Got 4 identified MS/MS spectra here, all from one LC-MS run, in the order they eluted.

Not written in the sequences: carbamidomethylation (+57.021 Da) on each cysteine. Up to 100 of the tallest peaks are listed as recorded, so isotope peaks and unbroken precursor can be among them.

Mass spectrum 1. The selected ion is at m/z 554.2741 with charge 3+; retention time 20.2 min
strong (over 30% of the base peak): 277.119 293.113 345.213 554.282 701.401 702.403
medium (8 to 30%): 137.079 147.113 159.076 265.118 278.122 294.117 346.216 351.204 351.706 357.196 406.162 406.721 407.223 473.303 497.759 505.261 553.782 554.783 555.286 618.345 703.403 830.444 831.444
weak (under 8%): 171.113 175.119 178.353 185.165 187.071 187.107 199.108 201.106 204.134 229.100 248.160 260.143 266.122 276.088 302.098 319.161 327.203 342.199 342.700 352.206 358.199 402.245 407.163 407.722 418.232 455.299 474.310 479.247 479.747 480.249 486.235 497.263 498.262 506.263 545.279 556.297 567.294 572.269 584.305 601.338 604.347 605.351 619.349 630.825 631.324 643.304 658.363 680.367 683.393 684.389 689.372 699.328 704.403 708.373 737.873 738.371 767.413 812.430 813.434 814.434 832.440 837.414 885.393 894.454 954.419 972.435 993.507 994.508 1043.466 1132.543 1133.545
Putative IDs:
1) DADVKPSGDSALSVDGK	0.99
Mods: none | Neutral mass: 1659.800 Da | Cleavage: one end was not made by the enzyme
What each peak is: 147.113 [y1+] | 159.076 [a2+] | 187.071 [b2+] | 187.107 [y2-NH3+] | 201.106 [y4-NH3++] | 204.134 [y2+] | 302.098 [b3+] | 319.161 [y3+] | 418.232 [y4+] | 505.261 [y5+] | 506.263 [y5+ 13C] | 618.345 [y6+] | 619.349 [y6+ 13C] | 630.825 [y13++] | 631.324 [y13++ 13C] | 680.367 [y14++] | 737.873 [y15++] | 738.371 [y15++ 13C] | 885.393 [b9+] | 954.419 [b10-H2O+] | 972.435 [b10+] | 1043.466 [b11+] | 1132.543 [y12+] | 1133.545 [y12+ 13C]

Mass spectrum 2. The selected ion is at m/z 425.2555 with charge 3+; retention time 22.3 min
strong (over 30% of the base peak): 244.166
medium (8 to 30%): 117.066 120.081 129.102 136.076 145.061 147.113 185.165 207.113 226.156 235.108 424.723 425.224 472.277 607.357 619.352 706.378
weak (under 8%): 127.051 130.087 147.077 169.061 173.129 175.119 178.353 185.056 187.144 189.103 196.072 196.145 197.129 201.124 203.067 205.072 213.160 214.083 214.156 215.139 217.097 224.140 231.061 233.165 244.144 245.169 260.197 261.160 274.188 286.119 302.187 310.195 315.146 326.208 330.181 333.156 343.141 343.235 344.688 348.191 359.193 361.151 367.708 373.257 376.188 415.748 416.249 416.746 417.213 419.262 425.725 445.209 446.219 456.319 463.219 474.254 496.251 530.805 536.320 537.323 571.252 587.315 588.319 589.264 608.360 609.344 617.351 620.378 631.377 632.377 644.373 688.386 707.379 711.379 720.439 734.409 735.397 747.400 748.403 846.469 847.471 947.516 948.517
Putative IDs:
1) IVLTVDNVSGKK as its M+1 isotope	0.90
Mods: none | Neutral mass: 1272.745 Da (M+1 peak)
What each peak is: 129.102 [y1-H2O+] | 130.087 [y1-NH3+] | 147.113 [y1+] | 185.165 [a2+] | 213.160 [b2+] | 419.262 [y4+] | 530.805 [y10++] | 632.377 [y6+] | 747.400 [y7+] | 748.403 [y7+ 13C] | 846.469 [y8+] | 847.471 [y8+ 13C] | 947.516 [y9+] | 948.517 [y9+ 13C]

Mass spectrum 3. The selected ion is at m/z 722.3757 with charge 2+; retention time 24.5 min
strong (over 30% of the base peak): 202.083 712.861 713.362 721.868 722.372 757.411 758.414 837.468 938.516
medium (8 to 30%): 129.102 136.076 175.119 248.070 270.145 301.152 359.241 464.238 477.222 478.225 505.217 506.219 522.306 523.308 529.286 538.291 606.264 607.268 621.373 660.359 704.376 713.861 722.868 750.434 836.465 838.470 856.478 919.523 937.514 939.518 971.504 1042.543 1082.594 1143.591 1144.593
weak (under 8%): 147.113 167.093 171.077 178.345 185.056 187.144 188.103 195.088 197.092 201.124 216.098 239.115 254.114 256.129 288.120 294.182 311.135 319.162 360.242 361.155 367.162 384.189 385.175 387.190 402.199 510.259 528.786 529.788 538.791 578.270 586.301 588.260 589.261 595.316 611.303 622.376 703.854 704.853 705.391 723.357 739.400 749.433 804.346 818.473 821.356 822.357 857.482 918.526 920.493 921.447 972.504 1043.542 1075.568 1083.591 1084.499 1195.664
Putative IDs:
1) SNVTADVPPVSETK	0.90
Mods: none | Protein match: Protein THYLAKOID FORMATION 1, chloroplastic (THF1, Q9SKT0) | Neutral mass: 1442.737 Da | Cleavage: one end was not made by the enzyme
What each peak is: 129.102 [y1-H2O+] | 147.113 [y1+] | 185.056 [b2-NH3+] | 202.083 [b2+] | 288.120 [int TAD] | 294.182 [int VPP] | 301.152 [b3+] | 384.189 [b4-H2O+] | 385.175 [b4-NH3+] | 387.190 [int VTAD] | 402.199 [b4+] | 464.238 [y4+] | 510.259 [int PPVSE] | 588.260 [b6+] | 589.261 [b6+ 13C] | 611.303 [int PPVSET] | 660.359 [y6+] | 722.372 [precursor++] | 722.868 [precursor++ 13C] | 739.400 [y7-H2O+] | 757.411 [y7+] | 758.414 [y7+ 13C] | 856.478 [y8+] | 857.482 [y8+ 13C] | 971.504 [y9+] | 972.504 [y9+ 13C] | 1042.543 [y10+] | 1043.542 [y10+ 13C] | 1143.591 [y11+] | 1144.593 [y11+ 13C]

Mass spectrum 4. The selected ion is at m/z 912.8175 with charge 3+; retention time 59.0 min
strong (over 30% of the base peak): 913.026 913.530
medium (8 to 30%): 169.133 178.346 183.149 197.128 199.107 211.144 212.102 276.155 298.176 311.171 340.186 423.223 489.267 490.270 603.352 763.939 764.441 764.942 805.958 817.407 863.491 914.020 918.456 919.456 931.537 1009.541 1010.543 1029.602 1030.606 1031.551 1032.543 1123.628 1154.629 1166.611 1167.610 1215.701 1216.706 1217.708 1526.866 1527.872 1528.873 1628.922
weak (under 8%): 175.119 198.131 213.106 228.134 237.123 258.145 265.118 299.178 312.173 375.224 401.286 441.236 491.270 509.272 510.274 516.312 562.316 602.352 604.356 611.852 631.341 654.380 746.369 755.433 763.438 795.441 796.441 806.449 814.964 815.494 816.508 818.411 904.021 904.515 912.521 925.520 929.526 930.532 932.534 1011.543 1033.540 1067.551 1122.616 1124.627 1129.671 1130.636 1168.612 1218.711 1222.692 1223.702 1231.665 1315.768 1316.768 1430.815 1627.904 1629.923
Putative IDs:
1) TYFTKPESIVPLETVLTADDDIIR	0.99
Mods: none | Neutral mass: 2735.431 Da | Cleavage: one end was not made by the enzyme
What each peak is: 175.119 [y1+] | 237.123 [a2+] | 265.118 [b2+] | 340.186 [int PLE] | 401.286 [y3+] | 441.236 [int PLET] | 516.312 [y4+] | 631.341 [y5+] | 746.369 [y6+] | 817.407 [y7+] | 818.411 [y7+ 13C] | 918.456 [y8+] | 919.456 [y8+ 13C] | 1031.551 [y9+] | 1067.551 [b9+] | 1154.629 [y21-NH3++] | 1166.611 [b10+] | 1167.610 [b10+ 13C] | 1168.612 [b10+ 13C2] | 1231.665 [y11+]

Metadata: This sample is of Arabidopsis thaliana origin. Total protein from 11-day-old whole seedlings, chloroform-methanol precipitation, urea lysis, DTT/iodoacetamide, overnight tryptic digestion, C18 desalting; label-free LC-MS/MS on an Orbitrap Fusion Lumos. The sample: material: whole seedlings; time: 11 days old. Protease: trypsin. Recorded with HCD fragmentation (instrument: Orbitrap Fusion Lumos).